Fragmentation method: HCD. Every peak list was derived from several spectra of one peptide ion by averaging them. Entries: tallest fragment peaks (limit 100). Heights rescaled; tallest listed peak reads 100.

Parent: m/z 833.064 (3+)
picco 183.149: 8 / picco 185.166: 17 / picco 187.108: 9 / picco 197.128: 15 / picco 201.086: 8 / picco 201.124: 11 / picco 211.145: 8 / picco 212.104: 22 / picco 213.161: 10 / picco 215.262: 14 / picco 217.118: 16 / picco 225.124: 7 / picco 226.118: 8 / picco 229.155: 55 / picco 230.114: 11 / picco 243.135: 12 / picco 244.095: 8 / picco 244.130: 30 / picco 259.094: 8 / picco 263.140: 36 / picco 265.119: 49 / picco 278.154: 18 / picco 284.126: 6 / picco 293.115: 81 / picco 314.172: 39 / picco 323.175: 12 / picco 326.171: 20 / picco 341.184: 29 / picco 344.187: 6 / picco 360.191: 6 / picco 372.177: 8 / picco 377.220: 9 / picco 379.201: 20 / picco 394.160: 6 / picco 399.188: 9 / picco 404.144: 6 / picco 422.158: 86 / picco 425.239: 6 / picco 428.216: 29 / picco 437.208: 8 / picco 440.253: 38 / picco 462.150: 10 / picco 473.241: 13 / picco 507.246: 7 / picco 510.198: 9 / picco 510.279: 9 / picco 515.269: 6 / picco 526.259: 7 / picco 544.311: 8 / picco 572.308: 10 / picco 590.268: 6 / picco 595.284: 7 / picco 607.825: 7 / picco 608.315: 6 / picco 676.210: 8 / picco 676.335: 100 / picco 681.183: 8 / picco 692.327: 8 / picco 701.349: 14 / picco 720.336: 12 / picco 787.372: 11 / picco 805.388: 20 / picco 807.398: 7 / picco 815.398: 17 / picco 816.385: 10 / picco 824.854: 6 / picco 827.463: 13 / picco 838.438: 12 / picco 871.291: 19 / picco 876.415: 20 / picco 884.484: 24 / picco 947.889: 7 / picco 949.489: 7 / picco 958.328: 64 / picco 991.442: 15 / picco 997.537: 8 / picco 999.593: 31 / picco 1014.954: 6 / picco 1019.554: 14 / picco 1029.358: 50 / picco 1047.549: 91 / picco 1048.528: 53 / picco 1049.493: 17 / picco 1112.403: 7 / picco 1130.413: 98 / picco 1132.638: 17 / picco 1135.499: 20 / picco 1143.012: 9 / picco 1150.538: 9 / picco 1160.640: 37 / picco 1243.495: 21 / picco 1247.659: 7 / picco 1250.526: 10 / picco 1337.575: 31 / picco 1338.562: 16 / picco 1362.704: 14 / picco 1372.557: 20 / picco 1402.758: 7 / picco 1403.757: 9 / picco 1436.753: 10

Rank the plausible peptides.
VLTLRDEGYISDSGDAEPAETMK 99%

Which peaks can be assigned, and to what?
278.154 y2; 379.201 y3; 676.335 y6; 805.388 y7; 876.415 y8; 991.442 y9; 1135.499 y11; 1250.526 y12; 1337.575 y13; 1143.012 y21(2+); 213.161 b2; 827.463 b7; 884.484 b8; 1047.549 b9; 1160.640 b10; 1247.659 b11; 1362.704 b12; 787.372 y7-H2O; 515.269 b9-H2O(2+); 572.308 b10-NH3(2+); 185.166 a2; 1019.554 a9; 1132.638 a10; 244.095 int(GDA); 399.188 int(PAET); 1338.562 y13+i

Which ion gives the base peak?
m/z 676.335 is y6: the last 6 residues (PAETMK), charge 1+.

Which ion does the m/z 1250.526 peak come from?
Ion y12 is the peak at m/z 1250.526: the last 12 residues (DSGDAEPAETMK), charge 1+.

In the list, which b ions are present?
b2, b7, b8, b9, b10, b11 and b12.